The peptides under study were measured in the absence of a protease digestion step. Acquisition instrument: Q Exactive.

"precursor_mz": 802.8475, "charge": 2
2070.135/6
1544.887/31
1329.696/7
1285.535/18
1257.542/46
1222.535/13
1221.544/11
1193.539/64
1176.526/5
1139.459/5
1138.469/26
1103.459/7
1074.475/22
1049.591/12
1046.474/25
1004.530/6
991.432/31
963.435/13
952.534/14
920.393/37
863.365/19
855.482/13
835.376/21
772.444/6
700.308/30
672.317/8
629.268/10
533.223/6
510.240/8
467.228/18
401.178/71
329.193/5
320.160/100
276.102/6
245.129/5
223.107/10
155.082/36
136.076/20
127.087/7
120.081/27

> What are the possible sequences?
REDPMAYGAM(+15.99)FPGF
Estimated probability: 99%

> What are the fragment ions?
320.160	y3
401.178	b3
1257.542	a11
920.393	b8
155.082	int PG
991.432	b9
700.308	b6
120.081	F immonium
1138.469	b10
835.376	a7
136.076	Y immonium
863.365	b7
1285.535	b11
467.228	y4
963.435	a9
629.268	b5
223.107	y2
672.317	a6
127.087	int PG-CO
276.102	int GAM(+15.99)
245.129	int FP

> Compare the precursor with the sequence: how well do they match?
The calculated m/z equals 802.8472; accordingly, the error equals +0.3 ppm.

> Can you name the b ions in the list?
b3, b5, b6, b7, b8, b9, b10 and b11.

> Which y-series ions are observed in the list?
y2, y3 and y4.